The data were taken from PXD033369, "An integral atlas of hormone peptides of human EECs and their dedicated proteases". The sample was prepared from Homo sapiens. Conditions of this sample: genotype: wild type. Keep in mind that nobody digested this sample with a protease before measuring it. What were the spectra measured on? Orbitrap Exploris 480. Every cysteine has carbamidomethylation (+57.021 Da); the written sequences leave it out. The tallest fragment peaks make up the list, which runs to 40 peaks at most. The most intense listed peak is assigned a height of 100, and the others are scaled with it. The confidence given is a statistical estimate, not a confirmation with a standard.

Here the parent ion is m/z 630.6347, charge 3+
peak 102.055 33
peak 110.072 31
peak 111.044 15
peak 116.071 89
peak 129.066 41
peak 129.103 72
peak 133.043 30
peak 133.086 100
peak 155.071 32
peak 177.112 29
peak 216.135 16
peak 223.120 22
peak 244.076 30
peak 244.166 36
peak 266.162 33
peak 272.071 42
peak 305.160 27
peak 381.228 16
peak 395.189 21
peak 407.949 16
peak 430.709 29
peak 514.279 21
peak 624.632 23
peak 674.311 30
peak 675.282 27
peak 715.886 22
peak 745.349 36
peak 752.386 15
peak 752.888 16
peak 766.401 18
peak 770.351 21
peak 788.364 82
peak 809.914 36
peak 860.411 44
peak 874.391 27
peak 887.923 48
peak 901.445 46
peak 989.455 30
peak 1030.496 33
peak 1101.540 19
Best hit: [Gln->pyro-Glu]-QCSTSKLLEACTFHKP (prob. 0.99)
Modified residues: cyclisation to pyroglutamate on the N-terminus | Error: +0.6 ppm | Backbone bonds with an ion: 11 of 15 | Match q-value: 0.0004 | From protein: Serotransferrin (TF, Q29443) | Location: 689-704 | Taxon: Bos taurus
Labelled peaks: 102.06 [Imm-E] | 110.07 [Imm-H] | 116.07 [y1+] | 133.04 [Imm-C(cam)] | 216.14 [SK internal] | 244.08 [a2+] | 244.17 [y2+] | 266.16 [HK internal] | 272.07 [b2+] | 381.23 [y3+] | 395.19 [y6++] | 430.71 [y7++] | 514.28 [TFHK internal] | 624.63 [prec-H2O+++] | 675.28 [b6+] | 715.89 [y12++] | 766.40 [y13++] | 770.35 [b7-H2O+] | 788.36 [b7+] | 809.91 [y14++] | 860.41 [y7+] | 887.92 [b15++] | 901.45 [b8+] | 989.46 [y8+] | 1030.50 [b9+] | 1101.54 [b10+]